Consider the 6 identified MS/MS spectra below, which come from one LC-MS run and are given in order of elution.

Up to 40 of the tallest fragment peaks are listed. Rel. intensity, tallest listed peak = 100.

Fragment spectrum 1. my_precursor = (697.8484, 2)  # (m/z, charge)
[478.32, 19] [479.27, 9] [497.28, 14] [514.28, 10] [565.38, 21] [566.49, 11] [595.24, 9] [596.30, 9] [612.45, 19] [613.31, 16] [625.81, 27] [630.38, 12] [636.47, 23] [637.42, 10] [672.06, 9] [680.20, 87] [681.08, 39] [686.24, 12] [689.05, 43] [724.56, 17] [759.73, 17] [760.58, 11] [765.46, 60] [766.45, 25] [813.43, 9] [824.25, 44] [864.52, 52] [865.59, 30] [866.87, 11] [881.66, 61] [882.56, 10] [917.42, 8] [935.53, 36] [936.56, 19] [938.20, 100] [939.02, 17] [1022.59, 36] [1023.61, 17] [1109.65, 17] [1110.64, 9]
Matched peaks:
y4: 478.32
y5: 565.38
y6: 636.47
y7: 765.46
y8: 864.52
y9: 935.53
y10: 1022.59
y11: 1109.65
b7: 630.38
b10: 917.42
b6-NH3: 514.28
b9-NH3: 813.43
y12++ or b7-H2O: 612.45
parent-H2O++: 689.05
y6 M+1: 637.42
y7 M+1: 766.45
y8 M+1: 865.59
y9 M+1: 936.56
y10 M+1: 1023.61
y11 M+1: 1110.64
Sequences that fit:
1. GNNSSAVEASFIAK: near certain
Elemental formula: C59H95N17O22; Precursor error: -1.1 ppm; Matched intensity: 47%; From protein: Polar amino acid transport system substrate-binding protein (SAMN02745229_03975, A0A1M6FUS4); Residues: 264-277; Taxon: Butyrivibrio fibrisolvens

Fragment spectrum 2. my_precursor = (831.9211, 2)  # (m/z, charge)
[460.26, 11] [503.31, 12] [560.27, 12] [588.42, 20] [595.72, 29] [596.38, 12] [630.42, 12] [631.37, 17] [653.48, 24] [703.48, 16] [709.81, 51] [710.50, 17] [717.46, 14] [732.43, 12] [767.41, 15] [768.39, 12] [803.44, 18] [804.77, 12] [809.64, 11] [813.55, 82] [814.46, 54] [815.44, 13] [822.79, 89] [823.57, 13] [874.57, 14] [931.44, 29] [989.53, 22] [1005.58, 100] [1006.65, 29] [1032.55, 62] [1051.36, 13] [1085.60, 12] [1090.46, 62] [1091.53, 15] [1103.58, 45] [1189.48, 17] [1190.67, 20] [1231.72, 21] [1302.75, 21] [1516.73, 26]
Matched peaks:
y5: 588.42
y6: 717.46
y8: 931.44
y9: 1032.55
y10: 1103.58
y11: 1231.72
y12: 1302.75
b6: 560.27
b7: 631.37
b8: 732.43
b15: 1516.73
y10-H2O: 1085.60
b9-H2O: 813.55
a9: 803.44
parent-H2O++: 822.79
b9-H2O M+1: 814.46
Sequences that fit:
1. AFAAAQATVDEAEQIK: near certain
Elemental formula: C72H115N19O26; Precursor error: +1.0 ppm; Matched intensity: 49%; From protein: Peptide/nickel transport system substrate-binding protein (SAMN02745229_00618, A0A1M5TTC9); Residues: 437-452; Taxon: Butyrivibrio fibrisolvens

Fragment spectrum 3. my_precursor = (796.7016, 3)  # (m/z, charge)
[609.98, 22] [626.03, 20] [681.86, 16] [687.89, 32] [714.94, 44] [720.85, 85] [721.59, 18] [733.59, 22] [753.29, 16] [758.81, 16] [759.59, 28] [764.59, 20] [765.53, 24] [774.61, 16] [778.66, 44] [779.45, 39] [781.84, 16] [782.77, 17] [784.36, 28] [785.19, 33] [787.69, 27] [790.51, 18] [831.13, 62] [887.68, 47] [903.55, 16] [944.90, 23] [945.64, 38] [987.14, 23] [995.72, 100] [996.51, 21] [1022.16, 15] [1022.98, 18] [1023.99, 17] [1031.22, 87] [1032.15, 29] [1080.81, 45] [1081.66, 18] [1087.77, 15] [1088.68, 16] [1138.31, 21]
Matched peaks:
y11++: 733.59
y13++: 831.13
y14++: 887.68
y15++: 944.90
y16++: 995.72
y17++: 1031.22
y17+++: 687.89
y18++: 1080.81
y18+++: 720.85
b8: 785.19
b11 or y19++: 1138.31
Sequences that fit:
1. LDVATDLGHSESFNHEFWQR: near certain
Elemental formula: C106H150N30O34; Precursor error: -4.2 ppm; Matched intensity: 46%; From protein: Alpha-glucosidase (SAMN02745229_02844, A0A1M5ZZ77); Residues: 387-406; Taxon: Butyrivibrio fibrisolvens

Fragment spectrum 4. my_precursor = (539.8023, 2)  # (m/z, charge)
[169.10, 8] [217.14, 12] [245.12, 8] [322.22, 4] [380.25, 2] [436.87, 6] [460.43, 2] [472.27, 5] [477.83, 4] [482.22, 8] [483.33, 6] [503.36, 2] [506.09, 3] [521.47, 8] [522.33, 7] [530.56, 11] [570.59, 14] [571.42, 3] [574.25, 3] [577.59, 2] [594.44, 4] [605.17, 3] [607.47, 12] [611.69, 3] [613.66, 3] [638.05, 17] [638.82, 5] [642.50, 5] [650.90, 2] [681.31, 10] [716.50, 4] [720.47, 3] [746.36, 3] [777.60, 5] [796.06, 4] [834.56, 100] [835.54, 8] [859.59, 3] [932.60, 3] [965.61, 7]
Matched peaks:
y4: 460.43
y5: 607.47
y7: 777.60
y8: 834.56
y9: 965.61
b2: 245.12
b5: 472.27
b9: 932.60
a2: 217.14
parent-H2O++: 530.56
y8 M+1: 835.54
Sequences that fit:
1. LMGGLFEALK: near certain
Elemental formula: C50H83N11O13S; Precursor error: +0.7 ppm; Matched intensity: 54%; From protein: Oligopeptide transport system ATP-binding protein (SAMN02745229_00300, A0A1M5QFY1); Residues: 260-269; Taxon: Butyrivibrio fibrisolvens

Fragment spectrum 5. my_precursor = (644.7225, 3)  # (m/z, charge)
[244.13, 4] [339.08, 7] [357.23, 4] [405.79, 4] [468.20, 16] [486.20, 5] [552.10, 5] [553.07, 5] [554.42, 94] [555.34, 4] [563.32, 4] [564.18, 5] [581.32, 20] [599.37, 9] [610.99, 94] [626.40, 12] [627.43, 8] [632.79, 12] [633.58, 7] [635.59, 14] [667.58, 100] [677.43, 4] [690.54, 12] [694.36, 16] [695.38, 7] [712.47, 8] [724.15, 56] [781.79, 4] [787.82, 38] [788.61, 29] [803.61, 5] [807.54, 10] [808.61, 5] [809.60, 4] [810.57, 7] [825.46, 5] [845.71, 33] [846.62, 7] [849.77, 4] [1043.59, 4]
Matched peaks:
y7: 810.57
y7++: 405.79
y10++: 554.42
y11++: 610.99
y12++: 667.58
y13++: 724.15
y15++: 845.71
y15+++: 564.18
b4: 486.20
b5: 599.37
b6: 712.47
b7: 825.46
b4-H2O: 468.20
b5-H2O: 581.32
b6-H2O: 694.36
b7-H2O: 807.54
b7-H2O M+1: 808.61
Sequences that fit:
1. ELNELLLPTVPLKPVTR: very likely
Elemental formula: C89H154N22O25; Precursor error: +0.1 ppm; Matched intensity: 71%; From protein: Protein translocase subunit SecA (secA, A0A1M5ZS08); Residues: 676-692; Taxon: Butyrivibrio fibrisolvens

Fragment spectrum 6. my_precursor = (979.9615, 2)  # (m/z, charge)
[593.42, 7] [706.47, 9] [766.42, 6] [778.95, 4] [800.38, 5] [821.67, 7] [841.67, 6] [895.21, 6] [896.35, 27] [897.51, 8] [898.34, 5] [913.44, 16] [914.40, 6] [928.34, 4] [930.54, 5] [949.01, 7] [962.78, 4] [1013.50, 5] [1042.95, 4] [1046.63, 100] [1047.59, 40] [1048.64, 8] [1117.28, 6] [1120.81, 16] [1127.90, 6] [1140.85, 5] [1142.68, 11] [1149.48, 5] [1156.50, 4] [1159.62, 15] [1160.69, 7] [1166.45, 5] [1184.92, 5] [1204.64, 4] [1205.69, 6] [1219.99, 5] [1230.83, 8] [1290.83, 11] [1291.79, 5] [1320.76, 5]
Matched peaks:
y5: 593.42
y6: 706.47
y7: 821.67
y9: 1046.63
y10: 1159.62
y11: 1290.83
b6: 800.38
b7: 913.44
y10-NH3: 1142.68
b7-NH3: 896.35
b7-NH3 M+1: 897.51
b7 M+1: 914.40
y9 M+1: 1047.59
y10 M+1: 1160.69
y11 M+1: 1291.79
Sequences that fit:
1. FMFNEMLPQDLGFVDR: very likely
Elemental formula: C89H131N21O25S2; Precursor error: +0.9 ppm; Matched intensity: 66%; From protein: DNA-directed RNA polymerase subunit beta' (rpoC, A0A1M5ZRN0); Residues: 584-599; Taxon: Butyrivibrio fibrisolvens

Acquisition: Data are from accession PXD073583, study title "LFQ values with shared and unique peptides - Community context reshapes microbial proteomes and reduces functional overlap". Recorded for this sample: medium: YCFA medium. Proteolysis was carried out with trypsin. Tandem mass spectra were obtained by CID. Low-resolution MS/MS; allow 0.5 m/z on fragment masses.